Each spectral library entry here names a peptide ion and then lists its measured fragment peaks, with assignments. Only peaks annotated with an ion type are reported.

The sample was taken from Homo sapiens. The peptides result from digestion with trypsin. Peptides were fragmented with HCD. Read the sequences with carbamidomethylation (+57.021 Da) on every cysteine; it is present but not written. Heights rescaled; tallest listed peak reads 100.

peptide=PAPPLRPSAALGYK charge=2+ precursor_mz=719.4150
129.102	4	y1-H2O
130.086	4	y1-NH3
136.075	7	imm Y
141.102	5	a2
147.113	7	y1
169.097	7	b2
310.175	6	y2
367.197	9	y3
464.297	2	int. PPLR
480.282	4	y4
564.829	4	b12²⁺
586.842	3	y11²⁺
626.364	3	y12-H2O²⁺
626.857	11	y12-NH3²⁺
635.369	100	y12²⁺
646.358	2	b13²⁺
670.887	8	y13²⁺
710.905	2	precursor-NH3²⁺
806.443	2	y8
958.545	3	b10
1071.628	4	b11
1128.651	9	b12
1172.673	7	y11
1263.719	3	a13
1269.730	9	y12
1291.713	5	b13
1340.765	1	y13
Assignment confidence: almost certain